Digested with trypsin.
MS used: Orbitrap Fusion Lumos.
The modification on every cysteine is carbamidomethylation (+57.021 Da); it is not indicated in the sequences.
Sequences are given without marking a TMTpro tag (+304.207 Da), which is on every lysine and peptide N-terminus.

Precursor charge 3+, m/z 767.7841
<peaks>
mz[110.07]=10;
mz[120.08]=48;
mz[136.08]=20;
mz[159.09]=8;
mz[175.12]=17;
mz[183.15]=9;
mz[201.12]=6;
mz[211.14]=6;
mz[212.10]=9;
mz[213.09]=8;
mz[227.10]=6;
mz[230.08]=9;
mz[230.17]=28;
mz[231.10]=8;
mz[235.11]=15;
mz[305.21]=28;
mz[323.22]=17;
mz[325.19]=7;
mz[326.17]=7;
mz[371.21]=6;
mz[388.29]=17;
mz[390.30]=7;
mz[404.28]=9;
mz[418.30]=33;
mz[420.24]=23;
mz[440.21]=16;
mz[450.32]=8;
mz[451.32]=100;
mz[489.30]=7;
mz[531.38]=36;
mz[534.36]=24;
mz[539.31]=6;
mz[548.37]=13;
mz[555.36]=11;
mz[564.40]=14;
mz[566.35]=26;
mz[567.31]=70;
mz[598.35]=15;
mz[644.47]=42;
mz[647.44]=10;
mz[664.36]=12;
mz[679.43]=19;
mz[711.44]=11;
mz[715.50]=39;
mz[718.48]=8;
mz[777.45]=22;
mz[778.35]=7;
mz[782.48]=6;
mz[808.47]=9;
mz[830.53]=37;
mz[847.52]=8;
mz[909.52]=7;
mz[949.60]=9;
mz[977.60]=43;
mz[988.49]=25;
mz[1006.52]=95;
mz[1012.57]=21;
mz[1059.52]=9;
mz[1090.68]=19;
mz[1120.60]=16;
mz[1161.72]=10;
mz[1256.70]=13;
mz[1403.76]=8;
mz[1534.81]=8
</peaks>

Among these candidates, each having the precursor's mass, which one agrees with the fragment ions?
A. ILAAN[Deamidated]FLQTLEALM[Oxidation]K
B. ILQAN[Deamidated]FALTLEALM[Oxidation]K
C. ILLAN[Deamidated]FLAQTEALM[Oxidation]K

C, sequence ILLAN[Deamidated]FLAQTEALM[Oxidation]K.

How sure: 99%
Assigned peaks: y1 = 451.32, y2 = 598.35, y3 = 711.44, y4 = 782.48, y6 = 1012.57, b1 = 418.30, b2 = 531.38, b3 = 644.47, b4 = 715.50, b5 = 830.53, b6 = 977.60, b7 = 1090.68, b8 = 1161.72, y2-CH4SO = 534.36, y3-CH4SO = 647.44, y4-CH4SO = 718.48, y5-CH4SO = 847.52, a1 = 390.30, a6 = 949.60, Imm-F = 120.08, intact tag = 305.21